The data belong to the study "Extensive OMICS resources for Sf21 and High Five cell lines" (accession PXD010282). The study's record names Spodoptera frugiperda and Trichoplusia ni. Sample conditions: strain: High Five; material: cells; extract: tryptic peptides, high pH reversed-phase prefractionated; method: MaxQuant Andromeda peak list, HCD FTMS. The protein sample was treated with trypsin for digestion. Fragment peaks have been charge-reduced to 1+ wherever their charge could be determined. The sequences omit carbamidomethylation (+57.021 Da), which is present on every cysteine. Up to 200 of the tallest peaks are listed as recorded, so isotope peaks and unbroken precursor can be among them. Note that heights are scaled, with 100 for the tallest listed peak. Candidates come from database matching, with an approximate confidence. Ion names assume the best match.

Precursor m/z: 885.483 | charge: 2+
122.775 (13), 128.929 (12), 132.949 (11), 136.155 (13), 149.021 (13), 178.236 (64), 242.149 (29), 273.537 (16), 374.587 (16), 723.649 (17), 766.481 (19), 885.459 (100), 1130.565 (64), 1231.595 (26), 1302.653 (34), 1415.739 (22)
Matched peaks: 1130.565 -> y10, 1231.595 -> y11, 1302.653 -> y12, 1415.739 -> y13, 242.149 -> b2
Match: LQLLATGVLLSCNPDR
Certainty: good
Could also be: none found
Mods: only the fixed ones | Elemental formula: C76H132N22O24S | Theoretical neutral mass: 1768.9506 Da | Bonds covered: 5 of 15 | Residues whose order the peaks leave open: L1-Q2, G7-R16